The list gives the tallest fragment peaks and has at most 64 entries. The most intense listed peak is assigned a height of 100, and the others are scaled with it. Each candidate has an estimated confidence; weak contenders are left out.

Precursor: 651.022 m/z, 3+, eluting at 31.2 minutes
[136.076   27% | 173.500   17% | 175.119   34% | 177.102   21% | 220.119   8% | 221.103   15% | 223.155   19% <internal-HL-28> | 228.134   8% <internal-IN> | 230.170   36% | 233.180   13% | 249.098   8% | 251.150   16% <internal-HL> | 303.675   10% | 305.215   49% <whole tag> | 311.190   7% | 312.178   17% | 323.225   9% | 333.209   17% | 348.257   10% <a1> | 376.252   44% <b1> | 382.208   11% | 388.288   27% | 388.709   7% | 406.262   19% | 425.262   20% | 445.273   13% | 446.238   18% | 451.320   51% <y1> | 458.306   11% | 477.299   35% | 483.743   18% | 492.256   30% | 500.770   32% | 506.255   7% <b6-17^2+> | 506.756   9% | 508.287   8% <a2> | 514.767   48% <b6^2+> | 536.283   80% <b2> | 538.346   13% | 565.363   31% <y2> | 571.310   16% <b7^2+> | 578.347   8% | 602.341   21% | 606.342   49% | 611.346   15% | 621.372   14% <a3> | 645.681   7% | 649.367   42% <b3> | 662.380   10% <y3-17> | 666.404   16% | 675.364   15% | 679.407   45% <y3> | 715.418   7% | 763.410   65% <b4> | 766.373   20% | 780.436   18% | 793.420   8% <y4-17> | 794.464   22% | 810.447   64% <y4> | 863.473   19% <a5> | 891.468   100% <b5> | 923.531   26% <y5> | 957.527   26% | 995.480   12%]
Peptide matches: {"(tmtpro)-AC(cam)INQHLMNNK(tmtpro)": 0.99}
PTMs: a TMTpro tag on the N-terminus, carbamidomethylation on C2 and a TMTpro tag on K11 | Molecular formula: C70[13C]14H141N21[15N]4O23S2 | Monoisotopic mass: 1950.0425 Da | Matched intensity: 51% | Backbone bonds with an ion: 10 of 10 | Taxon: Rattus norvegicus | Residues the ladder does not order: none
Apparently also in the isolation window: (tmtpro)-TAEC(cam)TQYQQILHR/3 at m/z 651.34, with y1 175.119, y2 312.178, y3 425.262, b2 477.299, y4 538.346, b3 606.342, y5 666.404, b4 766.373, y6 794.464, y7 957.527, b6 995.480

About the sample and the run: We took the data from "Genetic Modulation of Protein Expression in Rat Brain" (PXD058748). Sample from Rattus norvegicus. Experimental condition: material: whole brain. For digestion, trypsin was used. The mass spectrometer used was Orbitrap Fusion, with HCD as the fragmentation method.